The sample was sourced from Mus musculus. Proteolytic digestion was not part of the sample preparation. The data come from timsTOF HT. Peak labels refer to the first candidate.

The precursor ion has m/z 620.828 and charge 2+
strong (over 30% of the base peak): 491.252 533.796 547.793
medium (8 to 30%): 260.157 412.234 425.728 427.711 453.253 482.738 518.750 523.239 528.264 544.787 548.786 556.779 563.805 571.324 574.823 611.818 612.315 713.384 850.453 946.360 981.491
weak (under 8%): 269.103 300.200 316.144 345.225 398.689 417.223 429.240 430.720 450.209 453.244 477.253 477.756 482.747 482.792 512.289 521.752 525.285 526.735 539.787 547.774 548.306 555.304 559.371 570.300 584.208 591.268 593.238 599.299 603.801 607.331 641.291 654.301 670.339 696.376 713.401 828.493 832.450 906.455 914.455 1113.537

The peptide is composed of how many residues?
A total of 12 residues.

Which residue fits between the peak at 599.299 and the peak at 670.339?
The match is alanine (A): gap 71.040, residue mass 71.037.

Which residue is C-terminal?
Glutamine, written Q.

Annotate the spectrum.
260.157,y2 +LQ
528.264,y4 +HM
599.299,y5 +A
670.339,y6 +A
556.779,y11^2
571.324,b6
713.401,b8 +AA
850.453,b9 +H
425.728,b9^2
981.491,b10 +M
491.252,b10^2
547.793,b11^2 +L
547.774,y11-H2O^2
696.376,b8-NH3
832.450,b9-H2O
417.223,b9-NH3^2
482.738,b10-NH3^2
611.818,prec-H2O^2
612.315,prec-NH3^2

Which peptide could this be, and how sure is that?
KGAAKDAAHMLQ [very strong, 99%]

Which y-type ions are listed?
y2, y4, y5, y6 and y11.

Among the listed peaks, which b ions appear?
b6, b8, b9, b10 and b11.